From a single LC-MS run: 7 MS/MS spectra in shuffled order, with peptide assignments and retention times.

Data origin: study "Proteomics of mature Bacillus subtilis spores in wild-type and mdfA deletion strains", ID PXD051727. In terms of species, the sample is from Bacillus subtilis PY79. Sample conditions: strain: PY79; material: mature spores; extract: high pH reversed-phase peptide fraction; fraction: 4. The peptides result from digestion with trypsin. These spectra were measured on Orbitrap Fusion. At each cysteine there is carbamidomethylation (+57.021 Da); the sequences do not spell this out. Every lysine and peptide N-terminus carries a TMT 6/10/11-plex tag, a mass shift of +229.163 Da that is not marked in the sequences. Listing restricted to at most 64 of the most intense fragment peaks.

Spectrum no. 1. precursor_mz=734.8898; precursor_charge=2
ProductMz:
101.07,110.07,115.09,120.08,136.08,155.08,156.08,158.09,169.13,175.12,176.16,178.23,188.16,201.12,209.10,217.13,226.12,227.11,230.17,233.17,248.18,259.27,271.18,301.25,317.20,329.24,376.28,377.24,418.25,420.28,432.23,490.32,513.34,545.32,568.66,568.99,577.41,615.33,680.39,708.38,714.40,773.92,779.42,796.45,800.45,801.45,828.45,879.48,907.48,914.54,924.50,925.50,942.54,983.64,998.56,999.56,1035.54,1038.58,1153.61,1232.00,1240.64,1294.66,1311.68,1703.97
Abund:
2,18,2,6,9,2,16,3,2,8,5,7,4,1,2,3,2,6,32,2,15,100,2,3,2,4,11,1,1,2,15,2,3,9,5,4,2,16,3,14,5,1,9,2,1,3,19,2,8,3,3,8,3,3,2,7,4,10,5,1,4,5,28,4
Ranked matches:
* VGNDVNIGPFAH (99%)
Fragment assignments: 110.07: Imm-H; 120.08: Imm-F; 156.08: y1; 209.10: y2-H2O; 227.11: y2; 230.17: intact tag; 301.25: a1; 329.24: b1; 615.33: b4; 714.40: b5; 800.45: a6; 828.45: b6; 924.50: b7-NH3; 998.56: b8
tR = 58.9 min

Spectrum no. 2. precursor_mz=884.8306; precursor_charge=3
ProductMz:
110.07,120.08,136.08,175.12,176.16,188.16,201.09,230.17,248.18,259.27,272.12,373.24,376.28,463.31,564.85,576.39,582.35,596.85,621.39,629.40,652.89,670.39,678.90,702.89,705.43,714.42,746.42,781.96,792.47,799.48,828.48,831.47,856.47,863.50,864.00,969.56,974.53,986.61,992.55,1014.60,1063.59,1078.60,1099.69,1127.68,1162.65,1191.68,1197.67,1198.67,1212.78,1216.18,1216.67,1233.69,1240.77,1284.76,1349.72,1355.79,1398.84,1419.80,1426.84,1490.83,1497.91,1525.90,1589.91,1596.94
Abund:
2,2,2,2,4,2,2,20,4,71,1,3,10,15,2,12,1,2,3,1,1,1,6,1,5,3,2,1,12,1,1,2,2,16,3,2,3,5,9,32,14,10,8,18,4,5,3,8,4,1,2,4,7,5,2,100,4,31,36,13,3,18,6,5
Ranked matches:
* M[Oxidation]NKTELIN[Deamidated]AVAEASELSK (99%)
Fragment assignments: 230.17: intact tag; 272.12: AEA internal; 376.28: y1; 463.31: y2; 576.39: y3; 652.89: b7(2+); 705.43: y4; 792.47: y5; 863.50: y6; 974.53: b14(2+); 992.55: y7; 1014.60: b5-CH4SO; 1063.59: y8; 1078.60: b5; 1127.68: b6-CH4SO; 1162.65: y9; 1191.68: b6; 1216.67: y10-NH3; 1233.69: y10; 1240.77: b7-CH4SO; 1355.79: b8-CH4SO; 1419.80: b8; 1426.84: b9-CH4SO; 1490.83: b9; 1525.90: b10-CH4SO; 1589.91: b10; 1596.94: b11-CH4SO
tR = 81.9 min

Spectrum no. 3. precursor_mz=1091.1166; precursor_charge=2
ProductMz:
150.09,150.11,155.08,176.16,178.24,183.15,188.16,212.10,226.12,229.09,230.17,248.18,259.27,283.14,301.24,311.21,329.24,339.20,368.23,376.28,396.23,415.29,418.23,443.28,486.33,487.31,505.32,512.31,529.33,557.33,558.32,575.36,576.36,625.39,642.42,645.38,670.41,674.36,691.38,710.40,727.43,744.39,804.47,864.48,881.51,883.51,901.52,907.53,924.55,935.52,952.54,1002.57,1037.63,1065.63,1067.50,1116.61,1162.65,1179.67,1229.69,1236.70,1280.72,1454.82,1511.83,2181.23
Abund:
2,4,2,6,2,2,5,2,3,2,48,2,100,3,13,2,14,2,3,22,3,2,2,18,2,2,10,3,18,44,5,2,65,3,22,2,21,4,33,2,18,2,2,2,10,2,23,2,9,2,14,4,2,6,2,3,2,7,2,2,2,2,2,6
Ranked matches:
* VNNIGPGAINTPIN[Deamidated]AEK (99%)
Fragment assignments: 155.08: GP internal; 212.10: GPG internal; 226.12: PGA internal; 229.09: NN internal; 230.17: intact tag; 283.14: GPGA internal; 301.24: a1; 329.24: b1; 339.20: PGAI internal; 376.28: y1; 415.29: a2; 443.28: b2; 487.31: y2-H2O; 505.32: y2; 529.33: a3; 557.33: b3; 576.36: y3; 642.42: a4; 670.41: b4; 674.36: y4-NH3; 691.38: y4; 710.40: b5-NH3; 727.43: b5; 804.47: y5; 864.48: b7-NH3; 881.51: b7; 883.51: y6-H2O; 901.52: y6; 924.55: a8; 935.52: b8-NH3; 952.54: b8; 1002.57: y7; 1037.63: a9; 1065.63: b9; 1116.61: y8; 1162.65: b10-NH3; 1179.67: b10; 1229.69: y9; 1280.72: b11; 1454.82: y12; 1511.83: y13; 2181.23: precursor
tR = 60.7 min

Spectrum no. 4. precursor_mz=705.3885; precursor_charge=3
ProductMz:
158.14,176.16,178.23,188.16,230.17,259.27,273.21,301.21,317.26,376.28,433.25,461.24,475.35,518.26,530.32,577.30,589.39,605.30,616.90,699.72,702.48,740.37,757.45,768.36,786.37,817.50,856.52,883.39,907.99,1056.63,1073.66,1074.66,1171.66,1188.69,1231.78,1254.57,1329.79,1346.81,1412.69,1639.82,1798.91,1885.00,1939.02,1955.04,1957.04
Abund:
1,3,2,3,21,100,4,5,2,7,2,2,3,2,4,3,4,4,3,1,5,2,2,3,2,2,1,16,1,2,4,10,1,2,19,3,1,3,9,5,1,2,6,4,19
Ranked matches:
* ACGSYN[Deamidated]GKDINVK (99%)
Fragment assignments: 230.17: intact tag; 273.21: a1; 301.21: b1; 376.28: y1; 433.25: a2; 461.24: b2; 475.35: y2; 518.26: b3; 530.32: N[Deamidated]GK internal; 577.30: a4; 589.39: y3; 605.30: b4; 699.72: precursor-NH3(3+); 702.48: y4; 740.37: a5; 768.36: b5; 817.50: y5; 883.39: b6; 1231.78: y7; 1329.79: y8-NH3; 1346.81: y8; 1412.69: b9; 1639.82: b11
tR = 40.6 min

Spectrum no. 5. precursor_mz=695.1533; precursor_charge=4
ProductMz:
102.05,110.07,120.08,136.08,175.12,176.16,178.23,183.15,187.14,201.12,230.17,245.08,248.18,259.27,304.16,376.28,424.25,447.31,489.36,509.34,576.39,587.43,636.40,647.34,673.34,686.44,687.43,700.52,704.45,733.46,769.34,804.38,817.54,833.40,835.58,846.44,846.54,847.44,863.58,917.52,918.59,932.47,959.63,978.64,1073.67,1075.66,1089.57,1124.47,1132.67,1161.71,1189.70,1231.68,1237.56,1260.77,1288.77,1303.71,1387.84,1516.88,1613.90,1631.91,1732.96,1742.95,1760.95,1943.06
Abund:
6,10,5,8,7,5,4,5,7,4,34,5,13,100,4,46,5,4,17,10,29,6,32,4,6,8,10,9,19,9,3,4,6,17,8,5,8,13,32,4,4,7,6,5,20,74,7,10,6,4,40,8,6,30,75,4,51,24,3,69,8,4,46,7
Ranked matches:
* KLYPN[Deamidated]GGVVEDEVTLQSIK (98%)
Fragment assignments: 102.05: Imm-E; 136.08: Imm-Y; 201.12: VT internal; 230.17: intact tag; 245.08: ED internal; 376.28: y1; 489.36: y2; 576.39: y3; 587.43: b1; 686.44: y4-H2O; 687.43: y4-NH3; 700.52: b2; 704.45: y4; 817.54: y5; 835.58: a3; 863.58: b3; 918.59: y6; 1075.66: b5; 1161.71: a7; 1189.70: b7; 1260.77: a8; 1288.77: b8; 1387.84: b9; 1516.88: b10; 1613.90: b11-H2O; 1631.91: b11; 1732.96: a12; 1742.95: b12-H2O; 1760.95: b12; 1943.06: b14-H2O
tR = 76.0 min

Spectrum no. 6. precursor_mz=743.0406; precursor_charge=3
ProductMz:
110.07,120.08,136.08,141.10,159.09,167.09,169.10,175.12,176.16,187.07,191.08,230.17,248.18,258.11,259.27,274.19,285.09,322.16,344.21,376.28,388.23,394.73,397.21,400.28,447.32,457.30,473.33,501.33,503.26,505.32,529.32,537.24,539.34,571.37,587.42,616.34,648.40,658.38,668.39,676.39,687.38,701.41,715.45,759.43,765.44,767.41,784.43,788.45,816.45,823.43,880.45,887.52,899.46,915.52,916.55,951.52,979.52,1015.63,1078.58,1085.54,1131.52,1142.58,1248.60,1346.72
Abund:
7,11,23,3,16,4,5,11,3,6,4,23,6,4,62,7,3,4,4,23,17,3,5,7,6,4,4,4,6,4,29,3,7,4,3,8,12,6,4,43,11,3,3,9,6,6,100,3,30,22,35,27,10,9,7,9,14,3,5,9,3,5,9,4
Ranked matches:
* GLEFM[Oxidation]GVYWDPALN[Deamidated]NVR (98%)
Fragment assignments: 120.08: Imm-F; 136.08: Imm-Y; 141.10: PA-CO internal; 159.09: Imm-W; 169.10: PA internal; 175.12: y1; 230.17: intact tag; 274.19: y2; 388.23: y3; 397.21: DPAL internal; 400.28: b2; 501.33: a3; 503.26: y4; 529.32: b3; 537.24: LEFM[Oxidation] internal; 616.34: y5; 648.40: a4; 658.38: b4-H2O; 676.39: b4; 687.38: y6; 759.43: b5-CH4SO; 767.41: y7-NH3; 784.43: y7; 816.45: b6-CH4SO; 823.43: b5; 880.45: b6; 899.46: y8; 915.52: b7-CH4SO; 951.52: a7; 979.52: b7; 1078.58: b8-CH4SO; 1085.54: y9; 1142.58: b8; 1248.60: y10
tR = 89.9 min

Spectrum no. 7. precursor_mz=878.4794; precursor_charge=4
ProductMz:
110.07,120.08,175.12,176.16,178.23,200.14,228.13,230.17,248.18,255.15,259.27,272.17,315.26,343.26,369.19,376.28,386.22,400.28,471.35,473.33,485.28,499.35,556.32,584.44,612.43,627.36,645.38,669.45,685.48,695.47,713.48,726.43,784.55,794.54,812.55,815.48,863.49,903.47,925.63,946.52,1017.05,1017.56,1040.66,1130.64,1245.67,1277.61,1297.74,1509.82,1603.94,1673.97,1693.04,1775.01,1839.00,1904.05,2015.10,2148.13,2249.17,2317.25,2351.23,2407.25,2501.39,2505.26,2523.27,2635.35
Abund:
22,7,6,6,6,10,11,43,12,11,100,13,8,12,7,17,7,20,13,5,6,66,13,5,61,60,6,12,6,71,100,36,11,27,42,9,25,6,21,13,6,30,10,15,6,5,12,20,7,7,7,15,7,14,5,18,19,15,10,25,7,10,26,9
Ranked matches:
* IGVLTVLN[Deamidated]GTTDEETAKDIAM[Oxidation]HVAAVNPR (95%)
Fragment assignments: 110.07: Imm-H; 175.12: y1; 230.17: intact tag; 255.15: y2-NH3; 272.17: y2; 315.26: a1; 343.26: b1; 369.19: y3-NH3; 386.22: y3; 400.28: b2; 471.35: a3; 485.28: y4; 499.35: b3; 556.32: y5; 584.44: a4; 612.43: b4; 627.36: y6; 645.38: TAKD internal; 685.48: a5; 695.47: b5-H2O; 713.48: b5; 726.43: y7; 784.55: a6; 794.54: b6-H2O; 812.55: b6; 863.49: y8; 925.63: b7; 946.52: y9-CH4SO; 1017.56: y10-CH4SO; 1040.66: b8; 1130.64: y11-CH4SO; 1245.67: y12-CH4SO; 1673.97: y14-CH4SO; 1775.01: y15-CH4SO; 1904.05: y16-CH4SO; 2148.13: y18-CH4SO; 2249.17: y19-CH4SO; 2317.25: b18; 2407.25: y21-CH4SO; 2501.39: b20; 2635.35: y23-CH4SO
tR = 91.3 min